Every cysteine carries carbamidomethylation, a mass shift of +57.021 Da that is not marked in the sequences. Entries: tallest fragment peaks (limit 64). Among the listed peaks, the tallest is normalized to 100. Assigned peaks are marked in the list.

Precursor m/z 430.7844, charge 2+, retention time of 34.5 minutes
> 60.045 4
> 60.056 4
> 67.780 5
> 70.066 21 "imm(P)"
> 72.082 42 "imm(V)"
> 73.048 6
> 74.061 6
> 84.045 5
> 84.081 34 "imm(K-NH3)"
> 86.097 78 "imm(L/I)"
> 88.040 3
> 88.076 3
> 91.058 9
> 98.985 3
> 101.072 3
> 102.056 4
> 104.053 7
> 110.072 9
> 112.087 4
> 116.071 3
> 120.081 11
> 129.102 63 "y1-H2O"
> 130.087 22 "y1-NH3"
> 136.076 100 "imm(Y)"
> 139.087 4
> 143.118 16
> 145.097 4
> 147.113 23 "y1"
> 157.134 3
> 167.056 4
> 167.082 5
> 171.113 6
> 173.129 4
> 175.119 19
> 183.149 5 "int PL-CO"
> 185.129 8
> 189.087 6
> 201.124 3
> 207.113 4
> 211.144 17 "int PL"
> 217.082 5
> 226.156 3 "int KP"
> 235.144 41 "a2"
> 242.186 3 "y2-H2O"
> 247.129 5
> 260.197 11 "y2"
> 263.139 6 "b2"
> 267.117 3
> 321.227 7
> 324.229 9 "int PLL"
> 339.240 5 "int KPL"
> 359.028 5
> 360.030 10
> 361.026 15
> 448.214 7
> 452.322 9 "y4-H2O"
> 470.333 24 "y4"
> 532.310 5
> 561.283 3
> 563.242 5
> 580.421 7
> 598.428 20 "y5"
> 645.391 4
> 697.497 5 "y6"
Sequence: YVKPLLK (secure)
Modifications: none; Formula: C43H73N9O9; Error: +1.3 ppm; Intensity explained: 68%; Bond coverage: 5 of 6; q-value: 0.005; Precursor neutral mass: 859.554 Da; Cleavage: one end was not made by the enzyme; Order taken from the database: P4-L5

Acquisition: Proteins were digested with trypsin. The mass spectrometer used was Q Exactive, with HCD as the fragmentation method.